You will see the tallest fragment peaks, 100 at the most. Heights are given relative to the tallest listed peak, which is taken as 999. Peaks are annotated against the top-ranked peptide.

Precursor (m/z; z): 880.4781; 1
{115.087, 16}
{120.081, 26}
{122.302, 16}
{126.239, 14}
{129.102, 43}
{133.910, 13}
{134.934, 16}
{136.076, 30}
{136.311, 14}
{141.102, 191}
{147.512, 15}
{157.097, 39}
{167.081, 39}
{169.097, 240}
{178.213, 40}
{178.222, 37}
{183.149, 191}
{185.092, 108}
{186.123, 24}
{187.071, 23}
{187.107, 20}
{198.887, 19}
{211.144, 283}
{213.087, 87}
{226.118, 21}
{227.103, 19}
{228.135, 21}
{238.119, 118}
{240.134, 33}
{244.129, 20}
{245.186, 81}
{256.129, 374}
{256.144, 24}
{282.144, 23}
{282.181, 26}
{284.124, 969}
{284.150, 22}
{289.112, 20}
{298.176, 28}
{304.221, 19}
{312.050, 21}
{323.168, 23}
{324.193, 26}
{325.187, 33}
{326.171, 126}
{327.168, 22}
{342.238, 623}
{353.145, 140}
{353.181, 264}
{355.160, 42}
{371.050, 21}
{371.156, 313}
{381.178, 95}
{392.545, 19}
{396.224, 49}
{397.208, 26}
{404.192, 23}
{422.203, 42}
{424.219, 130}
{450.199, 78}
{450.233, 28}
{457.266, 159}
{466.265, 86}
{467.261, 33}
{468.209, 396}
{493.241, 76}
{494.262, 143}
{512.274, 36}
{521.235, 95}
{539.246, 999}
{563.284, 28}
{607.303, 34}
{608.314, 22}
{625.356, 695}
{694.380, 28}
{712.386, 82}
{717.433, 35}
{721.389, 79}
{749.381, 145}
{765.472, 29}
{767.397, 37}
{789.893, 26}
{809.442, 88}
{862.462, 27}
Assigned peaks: 245.186 -> y2, 342.238 -> y3, 457.266 -> y4, 625.356 -> y6, 712.386 -> y7, 809.442 -> y8, 169.097 -> b2, 256.129 -> b3, 353.181 -> b4, 424.219 -> b5, 539.246 -> b6, 749.381 -> b8, 694.380 -> y7-H2O, 521.235 -> b6-H2O, 141.102 -> a2, 228.135 -> a3, 325.187 -> a4, 396.224 -> a5, 721.389 -> a8, 862.462 -> parent-H2O, 157.097 -> internal PS-CO, 167.081 -> internal PS-H2O, 183.149 -> internal PL-CO, 185.092 -> internal PS, 187.071 -> internal AD, 211.144 -> internal PL, 213.087 -> internal DP, 282.144 -> internal PSP, 284.124 -> internal PAD, 326.171 -> internal DPL, 371.156 -> internal SPAD, 381.178 -> internal PADP, 397.208 -> internal ADPL, 468.209 -> internal PSPAD, 494.262 -> internal PADPL
Candidate: APSPADPLL
Confidence: very strong
Formula: C40H65N9O13; Error: +0.7 ppm; Matched intensity: 82%; Bond coverage: 8 of 8; Taxon: Homo sapiens; Stretches of unproven order: none

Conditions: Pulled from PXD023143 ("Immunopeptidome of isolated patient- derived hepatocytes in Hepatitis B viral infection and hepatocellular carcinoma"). Taxon: Homo sapiens. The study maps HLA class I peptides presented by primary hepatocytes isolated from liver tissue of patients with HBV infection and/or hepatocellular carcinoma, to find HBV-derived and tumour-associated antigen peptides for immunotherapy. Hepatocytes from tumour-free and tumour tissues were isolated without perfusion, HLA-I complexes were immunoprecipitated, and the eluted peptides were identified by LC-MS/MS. Conditions of this sample: extract: HLA-I bound peptides (immunoprecipitation). Keep in mind that nobody digested this sample with a protease before measuring it. These are HCD spectra acquired on Orbitrap Fusion Lumos.